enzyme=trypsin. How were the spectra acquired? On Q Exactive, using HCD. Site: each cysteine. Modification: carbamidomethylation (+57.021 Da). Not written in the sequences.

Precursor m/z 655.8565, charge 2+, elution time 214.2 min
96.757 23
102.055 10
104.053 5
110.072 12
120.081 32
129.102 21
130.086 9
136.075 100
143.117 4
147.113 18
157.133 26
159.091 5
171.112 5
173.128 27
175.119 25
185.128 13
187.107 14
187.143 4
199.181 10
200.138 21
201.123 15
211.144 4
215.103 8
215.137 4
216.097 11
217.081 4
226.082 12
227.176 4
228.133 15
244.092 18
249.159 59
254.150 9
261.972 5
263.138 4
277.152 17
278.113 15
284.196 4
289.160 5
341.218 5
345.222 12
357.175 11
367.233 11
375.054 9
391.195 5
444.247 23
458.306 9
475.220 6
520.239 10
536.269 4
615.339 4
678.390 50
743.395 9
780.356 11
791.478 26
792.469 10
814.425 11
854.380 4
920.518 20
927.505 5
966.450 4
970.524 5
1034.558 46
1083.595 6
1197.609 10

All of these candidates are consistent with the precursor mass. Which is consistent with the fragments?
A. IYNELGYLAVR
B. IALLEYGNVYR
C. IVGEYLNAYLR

(A)
The counts of b and y ions that match are 11 for A, 3 for B and 2 for C.

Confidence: 0.99
Annotation:
| m/z | ion |
|---|---|
| 102.055 | immonium E |
| 136.075 | immonium Y |
| 143.117 | LG-CO internal |
| 157.133 | LA-CO internal |
| 171.112 | LG internal |
| 175.119 | y1 |
| 185.128 | LA internal |
| 216.097 | NE-CO internal |
| 226.082 | NE-H2O internal |
| 244.092 | NE internal |
| 249.159 | a2 |
| 277.152 | b2 |
| 278.113 | YN internal |
| 284.196 | LAV internal |
| 345.222 | y3 |
| 357.175 | NEL internal |
| 391.195 | b3 |
| 458.306 | y4 |
| 520.239 | b4 |
| 678.390 | y6 |
| 791.478 | y7 |
| 920.518 | y8 |
| 1034.558 | y9 |
| 1197.609 | y10 |